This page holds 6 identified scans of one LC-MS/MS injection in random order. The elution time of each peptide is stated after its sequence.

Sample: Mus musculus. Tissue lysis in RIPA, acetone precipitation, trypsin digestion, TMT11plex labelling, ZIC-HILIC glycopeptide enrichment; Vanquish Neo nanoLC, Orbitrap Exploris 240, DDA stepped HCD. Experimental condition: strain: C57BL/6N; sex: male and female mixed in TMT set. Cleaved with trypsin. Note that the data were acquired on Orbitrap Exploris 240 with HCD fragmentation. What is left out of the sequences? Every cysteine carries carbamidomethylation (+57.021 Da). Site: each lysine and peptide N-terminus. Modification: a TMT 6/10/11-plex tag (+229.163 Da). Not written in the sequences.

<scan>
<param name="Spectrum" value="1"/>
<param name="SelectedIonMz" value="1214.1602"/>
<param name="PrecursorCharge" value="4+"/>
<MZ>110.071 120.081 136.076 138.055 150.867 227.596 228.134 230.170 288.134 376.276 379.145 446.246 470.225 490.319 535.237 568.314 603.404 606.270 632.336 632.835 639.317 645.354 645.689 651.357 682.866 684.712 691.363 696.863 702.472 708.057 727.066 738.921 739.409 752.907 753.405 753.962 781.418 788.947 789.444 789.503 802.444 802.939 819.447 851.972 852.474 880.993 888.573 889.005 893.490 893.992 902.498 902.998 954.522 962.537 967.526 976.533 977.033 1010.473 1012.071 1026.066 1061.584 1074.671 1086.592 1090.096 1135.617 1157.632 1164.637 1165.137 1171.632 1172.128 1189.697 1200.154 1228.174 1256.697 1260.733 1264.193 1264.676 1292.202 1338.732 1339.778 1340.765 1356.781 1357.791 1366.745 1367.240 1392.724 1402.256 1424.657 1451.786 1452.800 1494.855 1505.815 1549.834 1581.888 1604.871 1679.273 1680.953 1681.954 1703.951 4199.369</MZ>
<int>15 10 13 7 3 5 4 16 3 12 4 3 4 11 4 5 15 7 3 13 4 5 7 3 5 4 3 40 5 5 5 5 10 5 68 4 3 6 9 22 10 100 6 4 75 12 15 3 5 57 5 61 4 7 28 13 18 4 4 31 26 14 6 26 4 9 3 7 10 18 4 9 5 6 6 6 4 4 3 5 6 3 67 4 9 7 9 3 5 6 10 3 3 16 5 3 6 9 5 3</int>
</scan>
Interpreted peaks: y1 (376.276), y2 (490.319), y3 (603.404), y4 (702.472), y5 (789.503), y6 (888.573), y8 (1074.671), y9 (1189.697), y10 (1260.733), y11 (1357.791), y12 (1494.855), y13 (1581.888), y14 (1680.953), y18 2+ (1086.592), y20 2+ (1164.637), y21 2+ (1200.154), y22 2+ (1256.697), y24 2+ (1366.745), y25 2+ (1402.256), y26 2+ (1451.786), b2 (446.246), b3 (606.270), b6 (1135.617), b6 2+ (568.314), b7 (1264.676), b7 2+ (632.835), b8 (1392.724), b8 2+ (696.863), b9 (1505.815), b9 2+ (753.405), b10 (1604.871), b10 2+ (802.939), b11 (1703.951), b11 2+ (852.474), b12 2+ (902.998), b13 2+ (976.533), b14 2+ (1026.066), b15 2+ (1061.584), b16 2+ (1090.096), b17 2+ (1171.632), b18 2+ (1228.174), b20 2+ (1292.202), y11-H2O (1339.778), y11-NH3 (1340.765), y12-H2O 2+ (738.921), y12-NH3 2+ (739.409), y15-NH3 2+ (889.005), b12-H2O 2+ (893.992), b13-H2O 2+ (967.526), internal-LN (228.134), internal-FCA (379.145), internal-PADSV (470.225), immonium H (110.071), immonium F (120.081), immonium Y (136.076), whole tag (230.170), b13 2+ isotope (977.033), y20 2+ isotope (1165.137), b17 2+ isotope (1172.128), y24 2+ isotope (1367.240), y14 isotope (1681.954)
Shortlist:
* SECTKAEQLVVTFVAGYIAGVFCAIVSHPADSVVSVLNK (very strong, 99%)
RT: 100.8 min

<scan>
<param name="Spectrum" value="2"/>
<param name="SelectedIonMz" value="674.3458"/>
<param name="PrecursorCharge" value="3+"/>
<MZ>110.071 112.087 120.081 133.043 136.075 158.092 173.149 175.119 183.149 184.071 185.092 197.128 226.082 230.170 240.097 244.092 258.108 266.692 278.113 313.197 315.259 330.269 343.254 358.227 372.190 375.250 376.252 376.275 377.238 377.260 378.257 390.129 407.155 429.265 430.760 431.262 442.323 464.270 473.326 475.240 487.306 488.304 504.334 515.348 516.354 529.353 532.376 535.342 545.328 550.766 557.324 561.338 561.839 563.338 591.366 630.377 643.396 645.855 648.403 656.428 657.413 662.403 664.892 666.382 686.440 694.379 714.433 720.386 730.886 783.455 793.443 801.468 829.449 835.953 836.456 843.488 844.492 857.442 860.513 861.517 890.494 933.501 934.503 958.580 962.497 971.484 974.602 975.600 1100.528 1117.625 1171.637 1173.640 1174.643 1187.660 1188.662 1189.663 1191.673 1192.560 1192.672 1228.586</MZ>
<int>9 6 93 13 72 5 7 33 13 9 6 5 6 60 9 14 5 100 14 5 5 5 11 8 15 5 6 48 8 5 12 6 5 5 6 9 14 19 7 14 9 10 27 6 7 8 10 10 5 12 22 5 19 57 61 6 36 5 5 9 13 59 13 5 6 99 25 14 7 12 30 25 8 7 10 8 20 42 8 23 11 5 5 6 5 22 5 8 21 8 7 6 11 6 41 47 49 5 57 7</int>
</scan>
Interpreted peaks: y1 (376.275), y2 (504.334), y3 (591.366), y4 (662.403), y5 (793.443), b1 (377.238), b2 (464.270), b3 (563.338), b4 (694.379), b5 (857.442), b6 (971.484), b7 (1100.528), b8 (1228.586), y2-NH3 (487.306), b3-H2O (545.328), a3 (535.342), a4 (666.382), a5 (829.449), internal-YNE (407.155), immonium F (120.081), immonium Y (136.075), whole tag (230.170)
Shortlist:
* FSVMYNEQMASQK (very strong, 99%)
RT: 51.7 min

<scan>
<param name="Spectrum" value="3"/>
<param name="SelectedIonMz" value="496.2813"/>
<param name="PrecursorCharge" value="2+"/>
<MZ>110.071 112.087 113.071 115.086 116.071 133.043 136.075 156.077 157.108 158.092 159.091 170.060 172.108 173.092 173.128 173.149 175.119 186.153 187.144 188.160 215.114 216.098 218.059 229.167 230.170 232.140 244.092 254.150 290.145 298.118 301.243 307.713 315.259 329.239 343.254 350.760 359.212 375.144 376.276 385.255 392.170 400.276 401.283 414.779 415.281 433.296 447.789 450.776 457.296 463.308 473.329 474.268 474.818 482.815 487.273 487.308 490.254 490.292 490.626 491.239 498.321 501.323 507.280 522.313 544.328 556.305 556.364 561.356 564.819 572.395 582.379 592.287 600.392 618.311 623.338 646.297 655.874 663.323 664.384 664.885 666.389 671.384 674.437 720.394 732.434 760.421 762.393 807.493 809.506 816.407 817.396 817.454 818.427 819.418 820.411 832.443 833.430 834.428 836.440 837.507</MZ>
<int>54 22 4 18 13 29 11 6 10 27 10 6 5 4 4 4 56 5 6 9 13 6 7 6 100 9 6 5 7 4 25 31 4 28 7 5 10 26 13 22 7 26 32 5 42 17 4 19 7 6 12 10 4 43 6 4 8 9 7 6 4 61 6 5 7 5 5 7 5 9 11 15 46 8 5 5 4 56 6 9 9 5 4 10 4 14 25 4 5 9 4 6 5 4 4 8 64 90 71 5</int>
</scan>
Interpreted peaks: y1 (175.119), y2 (232.140), y3 (392.170), y4 (491.239), y5 (592.287), y6 (663.323), b1 (329.239), b2 (400.276), b3 (501.323), b4 (600.392), b5 (760.421), y1-H2O (157.108), y1-NH3 (158.092), y2-NH3 (215.114), y3-NH3 (375.144), y6-NH3 (646.297), b4-H2O (582.379), a1 (301.243), a3 (473.329), a4 (572.395), precursor-H2O 2+ (487.273), immonium R-NH3 (112.087), immonium C(cam) (133.043), whole tag (230.170)
Shortlist:
* VATVCGR (very strong, 99%)
RT: 23.0 min

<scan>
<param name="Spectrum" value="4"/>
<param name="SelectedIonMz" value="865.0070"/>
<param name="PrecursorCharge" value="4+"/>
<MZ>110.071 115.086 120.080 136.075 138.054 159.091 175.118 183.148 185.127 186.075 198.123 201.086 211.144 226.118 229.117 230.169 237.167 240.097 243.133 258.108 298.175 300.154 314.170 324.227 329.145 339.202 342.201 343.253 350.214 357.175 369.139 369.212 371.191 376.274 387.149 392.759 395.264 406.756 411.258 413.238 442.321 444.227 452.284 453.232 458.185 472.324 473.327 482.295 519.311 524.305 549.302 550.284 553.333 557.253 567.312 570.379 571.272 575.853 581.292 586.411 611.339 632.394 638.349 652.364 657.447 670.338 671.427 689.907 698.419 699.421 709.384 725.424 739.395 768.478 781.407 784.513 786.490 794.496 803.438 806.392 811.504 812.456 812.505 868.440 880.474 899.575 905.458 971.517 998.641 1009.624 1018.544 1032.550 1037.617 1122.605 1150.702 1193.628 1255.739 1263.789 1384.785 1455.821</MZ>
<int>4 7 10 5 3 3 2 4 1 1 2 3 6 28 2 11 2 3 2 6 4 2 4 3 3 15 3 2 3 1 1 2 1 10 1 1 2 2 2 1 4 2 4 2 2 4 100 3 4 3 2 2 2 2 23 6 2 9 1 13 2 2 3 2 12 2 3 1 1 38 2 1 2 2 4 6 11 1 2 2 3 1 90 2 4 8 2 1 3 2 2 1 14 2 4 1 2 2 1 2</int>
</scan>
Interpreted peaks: y1 (376.274), y2 (473.327), y2 2+ (237.167), y3 (586.411), y4 (657.447), y5 (786.490), y6 (899.575), y7 (998.641), y9 (1255.739), y10 (1384.785), y11 (1455.821), b1 (343.253), b2 (442.321), b3 (570.379), b4 (699.421), b5 (812.505), b7 (1037.617), b8 (1150.702), b9 (1263.789), y5-H2O (768.478), b5-H2O (794.496), a4 (671.427), a5 (784.513), a7 (1009.624), internal-IP-CO (183.148), internal-IA (185.127), internal-PQ-CO (198.123), internal-AE (201.086), internal-IP (211.144), internal-PQ (226.118), internal-LD (229.117), internal-QE-H2O (240.097), internal-EI (243.133), internal-QE (258.108), internal-SPL (298.175), internal-LDA (300.154), internal-IAE (314.170), internal-PLI (324.227), internal-AEQ (329.145), internal-IPQ (339.202), internal-LLD (342.201), internal-VQE (357.175), internal-EQE-H2O (369.139), internal-ASPL (369.212), internal-QEI (371.191), internal-EQE (387.149), internal-PLIA (395.264), internal-SPLI (411.258), internal-LLDA (413.238), internal-IPQL (452.284), internal-AEQE (458.185), internal-PLIAE (524.305), internal-PQLLD (567.312), internal-PQLLDA (638.349), internal-PLIAEQ (652.364), whole tag (230.169)
Shortlist:
* IVQEIPQLLDAAASPLIAEQEVLEALPK (very strong, 99%)
RT: 97.5 min

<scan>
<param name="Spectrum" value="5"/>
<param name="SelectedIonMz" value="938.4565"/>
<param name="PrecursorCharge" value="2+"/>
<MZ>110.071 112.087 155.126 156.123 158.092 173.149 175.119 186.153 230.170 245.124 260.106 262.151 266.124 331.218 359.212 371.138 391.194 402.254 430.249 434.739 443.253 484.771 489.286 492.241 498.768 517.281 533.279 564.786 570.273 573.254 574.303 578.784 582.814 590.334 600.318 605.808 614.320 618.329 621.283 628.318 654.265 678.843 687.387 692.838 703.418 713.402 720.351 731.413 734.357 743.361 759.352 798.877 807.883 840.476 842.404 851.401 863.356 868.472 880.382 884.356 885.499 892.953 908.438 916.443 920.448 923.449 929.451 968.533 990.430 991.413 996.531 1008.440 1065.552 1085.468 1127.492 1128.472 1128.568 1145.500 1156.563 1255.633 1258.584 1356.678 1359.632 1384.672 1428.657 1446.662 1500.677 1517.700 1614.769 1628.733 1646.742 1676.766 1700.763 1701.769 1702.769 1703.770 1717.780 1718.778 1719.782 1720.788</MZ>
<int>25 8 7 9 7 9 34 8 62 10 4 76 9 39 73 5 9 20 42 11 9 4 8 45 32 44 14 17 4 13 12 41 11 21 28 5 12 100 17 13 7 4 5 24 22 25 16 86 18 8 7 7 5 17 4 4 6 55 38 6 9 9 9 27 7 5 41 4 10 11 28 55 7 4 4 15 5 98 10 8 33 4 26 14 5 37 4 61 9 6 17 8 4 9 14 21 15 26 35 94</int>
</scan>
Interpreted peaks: y1 (175.119), y2 (262.151), y3 (391.194), y4 (492.241), y5 (621.283), y6 (720.351), y7 (880.382), y8 (1008.440), y9 (1145.500), y9 2+ (573.254), y10 (1258.584), y11 (1359.632), y12 (1446.662), y13 (1517.700), y13 2+ (759.352), b1 (359.212), b2 (430.249), b3 (517.281), b4 (618.329), b5 (731.413), b6 (868.472), b7 (996.531), b7 2+ (498.768), b8 (1156.563), b8 2+ (578.784), b9 (1255.633), b9 2+ (628.318), b10 (1384.672), b10 2+ (692.838), b11 2+ (743.361), b12 (1614.769), b12 2+ (807.883), b13 2+ (851.401), y1-NH3 (158.092), y2-NH3 (245.124), y7-NH3 (863.356), y8-H2O (990.430), y8-NH3 (991.413), y9-H2O (1127.492), y9-NH3 (1128.472), y12-H2O (1428.657), y13-NH3 (1500.677), b4-H2O (600.318), b5-H2O (713.402), b8-NH3 2+ (570.273), b11-H2O 2+ (734.357), b12-H2O 2+ (798.877), a1 (331.218), a2 (402.254), a3 (489.286), a4 (590.334), a5 (703.418), a6 (840.476), a7 (968.533), a8 (1128.568), a10 (1356.678), precursor-H2O 2+ (929.451), internal-CV (260.106), internal-HQ (266.124), immonium H (110.071), immonium R-NH3 (112.087), whole tag (230.170)
Shortlist:
* EASTIHQCVETESR (very strong, 99%)
RT: 24.0 min

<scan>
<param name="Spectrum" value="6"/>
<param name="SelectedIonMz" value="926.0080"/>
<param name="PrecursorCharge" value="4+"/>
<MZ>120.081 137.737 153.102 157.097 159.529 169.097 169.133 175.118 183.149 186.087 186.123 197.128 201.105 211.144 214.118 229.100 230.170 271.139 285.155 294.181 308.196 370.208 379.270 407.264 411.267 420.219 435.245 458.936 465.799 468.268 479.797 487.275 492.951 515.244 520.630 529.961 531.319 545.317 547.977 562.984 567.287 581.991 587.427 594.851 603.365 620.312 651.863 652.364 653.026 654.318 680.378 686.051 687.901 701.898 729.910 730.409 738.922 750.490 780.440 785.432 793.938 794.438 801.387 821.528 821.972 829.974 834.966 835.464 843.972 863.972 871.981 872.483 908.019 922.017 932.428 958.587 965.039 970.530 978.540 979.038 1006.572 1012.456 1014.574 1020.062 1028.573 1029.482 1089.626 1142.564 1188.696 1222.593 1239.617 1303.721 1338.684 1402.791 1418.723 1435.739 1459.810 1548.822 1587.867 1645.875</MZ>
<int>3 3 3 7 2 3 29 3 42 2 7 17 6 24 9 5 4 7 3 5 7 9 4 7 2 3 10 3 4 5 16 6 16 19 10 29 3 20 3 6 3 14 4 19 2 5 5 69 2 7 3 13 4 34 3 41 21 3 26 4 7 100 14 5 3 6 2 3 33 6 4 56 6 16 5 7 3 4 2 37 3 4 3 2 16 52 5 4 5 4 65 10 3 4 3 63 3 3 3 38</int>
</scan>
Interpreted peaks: y1 (175.118), y4 (420.219), y5 (567.287), y6 (654.318), y7 (801.387), y8 (932.428), y9 (1029.482), y9 2+ (515.244), y10 (1142.564), y11 (1239.617), y11 2+ (620.312), y12 (1338.684), y13 (1435.739), y14 (1548.822), y15 (1645.875), b1 (587.427), b2 (750.490), b3 (821.528), b3 2+ (411.267), b4 (958.587), b4 2+ (479.797), b5 (1089.626), b5 2+ (545.317), b6 (1188.696), b6 2+ (594.851), b7 (1303.721), b7 2+ (652.364), b7 3+ (435.245), b8 (1402.791), b8 2+ (701.898), b8 3+ (468.268), b9 (1459.810), b9 2+ (730.409), b9 3+ (487.275), b10 (1587.867), b10 2+ (794.438), b10 3+ (529.961), b11 2+ (843.972), b11 3+ (562.984), b12 2+ (872.483), b12 3+ (581.991), b13 2+ (922.017), b14 2+ (979.038), b14 3+ (653.026), b15 2+ (1028.573), b15 3+ (686.051), y9-NH3 (1012.456), y11-NH3 (1222.593), y13-NH3 (1418.723), b10-H2O 2+ (785.432), b11-H2O 2+ (834.966), b11-NH3 2+ (835.464), b12-NH3 2+ (863.972), b14-NH3 2+ (970.530), b15-NH3 2+ (1020.062), internal-VG (157.097), internal-VP-CO (169.133), internal-PI-CO (183.149), internal-GQ (186.087), internal-VN-CO (186.123), internal-VP (197.128), internal-PM-CO (201.105), internal-PI (211.144), internal-VN (214.118), internal-PM (229.100), internal-GVN (271.139), internal-VGQ (285.155), internal-PVP (294.181), internal-PIP (308.196), internal-VGVN (370.208), internal-VPIP (407.264), immonium F (120.081), whole tag (230.170)
Shortlist:
* KYAHMVDVGQVGVNVPIPVPLPMFSFTGSR (very strong, 99%)
RT: 80.1 min